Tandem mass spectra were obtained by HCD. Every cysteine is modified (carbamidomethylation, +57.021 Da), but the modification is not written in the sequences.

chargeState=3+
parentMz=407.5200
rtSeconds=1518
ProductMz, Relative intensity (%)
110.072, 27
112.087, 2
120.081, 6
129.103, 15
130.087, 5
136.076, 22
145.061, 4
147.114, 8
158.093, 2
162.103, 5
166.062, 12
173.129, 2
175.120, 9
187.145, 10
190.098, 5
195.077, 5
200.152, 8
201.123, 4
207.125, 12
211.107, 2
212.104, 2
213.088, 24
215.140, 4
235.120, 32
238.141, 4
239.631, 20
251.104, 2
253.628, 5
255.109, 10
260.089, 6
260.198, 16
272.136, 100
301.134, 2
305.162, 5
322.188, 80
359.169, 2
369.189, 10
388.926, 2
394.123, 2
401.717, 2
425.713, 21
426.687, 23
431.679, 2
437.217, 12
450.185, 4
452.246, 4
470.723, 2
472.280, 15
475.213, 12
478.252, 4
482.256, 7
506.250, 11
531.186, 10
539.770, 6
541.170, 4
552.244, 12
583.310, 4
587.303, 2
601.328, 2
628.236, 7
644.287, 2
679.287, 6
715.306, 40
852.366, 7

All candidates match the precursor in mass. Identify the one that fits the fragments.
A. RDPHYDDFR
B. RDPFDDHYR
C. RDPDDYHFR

Option A, RDPHYDDFR.

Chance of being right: 99%
Peak labels:
  110.072 immonium H
  112.087 immonium R-NH3
  120.081 immonium F
  136.076 immonium Y
  158.093 y1-NH3+
  175.120 y1+
  207.125 internal PH-CO
  213.088 internal DP
  235.120 internal PH
  253.628 b4++
  255.109 b2-NH3+
  272.136 b2+
  305.162 y2-NH3+
  322.188 y2+
  369.189 b3+
  394.123 internal YDD
  426.687 y6++
  437.217 y3+
  450.185 b7++
  475.213 y7++
  478.252 a4+
  506.250 b4+
  531.186 internal HYDD
  552.244 y4+
  628.236 internal PHYDD
  715.306 y5+
  852.366 y6+